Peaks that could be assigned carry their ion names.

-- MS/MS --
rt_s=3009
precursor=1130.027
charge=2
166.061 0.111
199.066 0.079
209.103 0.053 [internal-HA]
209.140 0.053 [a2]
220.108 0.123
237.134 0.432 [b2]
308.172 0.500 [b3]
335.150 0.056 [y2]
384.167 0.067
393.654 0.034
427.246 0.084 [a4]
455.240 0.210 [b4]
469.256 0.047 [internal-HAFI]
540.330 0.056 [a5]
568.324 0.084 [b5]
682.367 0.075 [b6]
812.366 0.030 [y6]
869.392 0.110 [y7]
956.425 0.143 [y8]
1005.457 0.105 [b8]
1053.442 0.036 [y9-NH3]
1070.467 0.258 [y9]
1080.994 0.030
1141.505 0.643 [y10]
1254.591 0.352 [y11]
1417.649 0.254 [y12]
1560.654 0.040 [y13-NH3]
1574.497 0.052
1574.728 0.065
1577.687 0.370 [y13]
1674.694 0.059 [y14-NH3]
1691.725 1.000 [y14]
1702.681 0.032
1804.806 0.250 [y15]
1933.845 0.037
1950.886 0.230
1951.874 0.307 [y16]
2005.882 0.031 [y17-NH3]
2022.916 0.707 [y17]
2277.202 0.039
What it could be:
1. VHAFINC[Carbamidomethyl]YIANSGYTNVC[Carbamidomethyl]R 99%
Formula: C98H147N29O29S2
Explained intensity: 88%
Backbone bonds with an ion: 13 of 18
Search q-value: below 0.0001
Residues the ladder does not order: V1-H2, Y14-V17, C18-R19

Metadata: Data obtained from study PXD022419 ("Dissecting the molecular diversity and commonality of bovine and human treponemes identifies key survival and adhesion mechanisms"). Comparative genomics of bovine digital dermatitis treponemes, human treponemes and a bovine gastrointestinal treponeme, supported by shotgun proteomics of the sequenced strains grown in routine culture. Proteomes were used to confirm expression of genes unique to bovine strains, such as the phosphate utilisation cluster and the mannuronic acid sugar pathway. Experimental condition: organism: Treponema phagedenis; material: cell pellet. Protease: trypsin. Spectra from Q Exactive.